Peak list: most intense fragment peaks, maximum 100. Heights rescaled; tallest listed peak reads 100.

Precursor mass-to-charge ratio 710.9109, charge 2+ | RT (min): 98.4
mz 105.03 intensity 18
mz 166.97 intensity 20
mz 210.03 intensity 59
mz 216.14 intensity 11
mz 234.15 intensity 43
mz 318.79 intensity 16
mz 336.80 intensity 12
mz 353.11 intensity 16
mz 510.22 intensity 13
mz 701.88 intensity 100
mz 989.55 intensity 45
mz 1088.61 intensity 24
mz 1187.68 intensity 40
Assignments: [(234.15, "y2+ +SK"), (989.55, "b8+"), (1088.61, "b9+ +V"), (1187.68, "b10+ +V"), (216.14, "y2-H2O+")]
Sequence: TIRYNVLEVVSK (prob. 0.90)
Elemental formula: C64H109N17O19 | Calculated mass: 1419.8086 Da | Backbone bonds with an ion: 3 of 11 | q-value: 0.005 | Precursor neutral mass: 1419.807 Da | Order not shown by the fragments: T1-E8, S11-K12

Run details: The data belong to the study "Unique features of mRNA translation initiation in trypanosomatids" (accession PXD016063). The study's record names Leishmania tarentolae and Trypanosoma cruzi strain CL Brener. The study determines the cryo-EM structure of the 43S pre-initiation complex from Trypanosoma cruzi and compares features with mammals. Mass spectrometry identified the protein composition of purified initiation complexes, including a kinetoplastid-specific DDX60-like helicase. Proteolysis: trypsin. Run on Q Exactive.